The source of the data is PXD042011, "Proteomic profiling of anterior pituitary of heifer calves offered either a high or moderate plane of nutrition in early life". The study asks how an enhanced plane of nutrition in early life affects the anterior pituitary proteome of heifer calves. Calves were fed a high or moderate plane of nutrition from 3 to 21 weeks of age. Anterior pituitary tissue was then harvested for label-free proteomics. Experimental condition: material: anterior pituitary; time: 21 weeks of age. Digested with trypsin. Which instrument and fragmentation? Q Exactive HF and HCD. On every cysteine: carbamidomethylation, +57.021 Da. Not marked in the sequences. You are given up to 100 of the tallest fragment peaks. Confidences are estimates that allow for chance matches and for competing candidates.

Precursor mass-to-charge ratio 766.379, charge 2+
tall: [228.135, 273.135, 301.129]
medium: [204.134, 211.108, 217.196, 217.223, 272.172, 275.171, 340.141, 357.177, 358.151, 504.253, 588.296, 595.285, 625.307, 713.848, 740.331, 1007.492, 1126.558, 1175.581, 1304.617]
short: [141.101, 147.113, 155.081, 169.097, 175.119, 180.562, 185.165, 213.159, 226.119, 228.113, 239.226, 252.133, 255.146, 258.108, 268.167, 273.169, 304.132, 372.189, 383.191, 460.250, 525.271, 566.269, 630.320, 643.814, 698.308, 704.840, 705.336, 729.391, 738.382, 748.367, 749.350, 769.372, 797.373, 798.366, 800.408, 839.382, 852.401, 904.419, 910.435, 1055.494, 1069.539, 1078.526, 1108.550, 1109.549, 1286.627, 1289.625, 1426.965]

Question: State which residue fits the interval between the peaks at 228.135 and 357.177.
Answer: The observed gap, 129.042, agrees with the residue mass of glutamate (E), 129.043.

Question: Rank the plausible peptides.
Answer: VQEPAPAVDSHEPR
Conf.: confident
Other contenders: none in contention

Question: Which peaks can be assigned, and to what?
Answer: y1 +R at 175.119, y2 +P at 272.172, y5 +SHE at 625.307, y6 +D at 740.331, y8 +AV at 910.435, y9 +P at 1007.492, y9^2 at 504.253, y10 +A at 1078.526, y11 +P at 1175.581, y11^2 at 588.296, y12 +E at 1304.617, b2 +VQ at 228.135, b3 +E at 357.177, b5 +PA at 525.271, b11^2 at 566.269, y2-17 at 255.146, y12-18 at 1286.627, y12-18^2 at 643.814, b2-17 at 211.108, internal PAV at 268.167, internal PAVD at 383.191

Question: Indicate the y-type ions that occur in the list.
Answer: y1, y2, y5, y6, y8, y9, y10, y11 and y12.

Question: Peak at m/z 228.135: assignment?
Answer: m/z 228.135: b2, the first 2 residues (VQ), charge 1+.

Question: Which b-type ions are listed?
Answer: b2, b3, b5 and b11.